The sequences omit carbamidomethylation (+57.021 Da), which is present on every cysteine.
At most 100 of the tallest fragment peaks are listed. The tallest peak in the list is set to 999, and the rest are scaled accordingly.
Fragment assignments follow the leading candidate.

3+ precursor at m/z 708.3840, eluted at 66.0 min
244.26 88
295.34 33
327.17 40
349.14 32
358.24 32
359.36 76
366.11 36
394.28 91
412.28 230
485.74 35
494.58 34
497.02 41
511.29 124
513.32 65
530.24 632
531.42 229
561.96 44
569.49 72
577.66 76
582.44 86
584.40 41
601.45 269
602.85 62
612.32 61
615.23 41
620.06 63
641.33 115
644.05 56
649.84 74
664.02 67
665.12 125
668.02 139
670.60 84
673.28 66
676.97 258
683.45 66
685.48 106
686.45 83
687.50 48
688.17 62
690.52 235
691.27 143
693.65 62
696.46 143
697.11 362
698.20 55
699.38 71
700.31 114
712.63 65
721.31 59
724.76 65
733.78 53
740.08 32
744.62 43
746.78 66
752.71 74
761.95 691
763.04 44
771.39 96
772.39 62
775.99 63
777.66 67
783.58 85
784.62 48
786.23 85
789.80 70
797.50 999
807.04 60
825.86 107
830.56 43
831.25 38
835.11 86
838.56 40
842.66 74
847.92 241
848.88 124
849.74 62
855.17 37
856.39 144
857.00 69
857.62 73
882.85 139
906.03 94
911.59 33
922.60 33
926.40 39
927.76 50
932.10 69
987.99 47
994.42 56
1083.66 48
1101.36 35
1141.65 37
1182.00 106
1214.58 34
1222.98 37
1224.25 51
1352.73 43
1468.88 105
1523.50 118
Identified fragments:
| m/z | ion |
|---|---|
| 244.26 | y2 |
| 359.36 | y3 |
| 530.24 | y5 |
| 601.45 | y6 |
| 700.31 | y7 |
| 771.39 | y8 |
| 670.60 | y14++ |
| 807.04 | y17++ |
| 856.39 | y18++ |
| 906.03 | y19++ |
| 412.28 | b5 |
| 511.29 | b6 |
| 582.44 | b7 |
| 683.45 | b8 |
| 926.40 | b11 |
| 641.33 | b14++ |
| 1352.73 | b15 |
| 676.97 | b15++ |
| 761.95 | b17++ |
| 797.50 | b18++ |
| 825.86 | b19++ |
| 882.85 | b20++ |
| 394.28 | b5-H2O |
| 668.02 | b15-H2O++ |
| 847.92 | y18-NH3++ or y18-H2O++ |
| 531.42 | y5 13C |
| 772.39 | y8 13C |
Hits: {"GGPTVVATTAAELIAAVAGNDPK": "very high"}
Modifications: none
Chemical formula: C92H155N25O32
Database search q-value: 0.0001

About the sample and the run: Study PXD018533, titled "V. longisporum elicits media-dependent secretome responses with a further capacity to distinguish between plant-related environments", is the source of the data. Taxonomy: Verticillium longisporum. Sample conditions: strain: Vl43; material: culture supernatant (exoproteome); medium: simulated xylem medium; time: 4 days in test medium after 4 days pre-culture. Digestion: trypsin. Instrument used: LTQ Orbitrap Velos. Fragmentation used: CID. The fragment scans are low resolution (about ±0.5 m/z).